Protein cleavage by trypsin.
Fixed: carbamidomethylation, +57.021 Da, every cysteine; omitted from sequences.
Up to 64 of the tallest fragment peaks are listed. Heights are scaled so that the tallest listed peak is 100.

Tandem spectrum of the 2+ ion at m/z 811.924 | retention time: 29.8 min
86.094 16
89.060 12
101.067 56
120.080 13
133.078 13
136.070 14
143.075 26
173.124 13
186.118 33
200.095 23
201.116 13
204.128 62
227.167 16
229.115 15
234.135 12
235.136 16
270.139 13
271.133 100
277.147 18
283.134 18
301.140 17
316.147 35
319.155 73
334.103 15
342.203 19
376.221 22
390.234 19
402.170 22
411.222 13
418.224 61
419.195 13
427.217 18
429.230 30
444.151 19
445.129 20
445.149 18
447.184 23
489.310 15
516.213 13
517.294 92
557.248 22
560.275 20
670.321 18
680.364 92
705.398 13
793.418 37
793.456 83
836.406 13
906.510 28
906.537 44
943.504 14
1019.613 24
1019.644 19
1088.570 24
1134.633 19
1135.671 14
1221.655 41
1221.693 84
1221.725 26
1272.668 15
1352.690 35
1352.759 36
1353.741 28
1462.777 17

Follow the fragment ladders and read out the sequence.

Precursor m/z 811.924, charge 2+, neutral mass 1621.833 Da.

y ladder, starting at 19.018 for water plus a proton, read from the C-terminus:
y2 204.128: +185.110 = possibly G + K (order not shown)
y3 319.155: +115.027 = D
y4 418.224: +99.069 = V
y5 517.294: +99.070 = V
y6 680.364: +163.070 = Y
y7 793.456: +113.092 = L/I
y8 906.537: +113.081 = L/I
y9 1019.613: +113.076 = L/I
y10 1134.633: +115.020 = D
y11 1221.655: +87.022 = S
y12 1352.690: +131.035 = M
Last y ion to whole peptide (MH+): 270.15 = possibly N + R (order not shown)

From a start of one proton (1.007), the b ions read from the N-terminal end:
b2 143.075: +142.068 = maybe A + A
b3 271.133: +128.058 = Q
b4 402.170: +131.037 = M

Result: {142.068}QMSDLLLYVVD{185.110}, incomplete where a mass is shown. I and L are not distinguished.

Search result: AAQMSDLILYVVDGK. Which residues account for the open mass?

AA accounts for the 142.068 gap (calc. 142.074).
GK accounts for the 185.110 gap (calc. 185.116).
Total: 1621.839 Da calculated, 1621.833 Da from the precursor.

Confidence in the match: secure, 99%
Peak identities: 204.128 [y2], 319.155 [y3], 418.224 [y4], 517.294 [y5], 680.364 [y6], 793.456 [y7], 906.537 [y8], 1019.613 [y9], 1134.633 [y10], 1221.655 [y11], 1352.690 [y12], 143.075 [b2], 271.133 [b3], 402.170 [b4], 943.504 [b9], 186.118 [y2-H2O], 301.140 [y3-H2O], 1462.777 [y13-H2O], 1088.570 [b10-H2O], 229.115 [internal DL], 277.147 [internal LY], 316.147 [internal SDL], 334.103 [internal MSD], 342.203 [internal DLI], 376.221 [internal LYV], 390.234 [internal ILY], 429.230 [internal SDLI], 447.184 [internal MSDL], 86.094 [imm(L/I)], 101.067 [imm(Q)]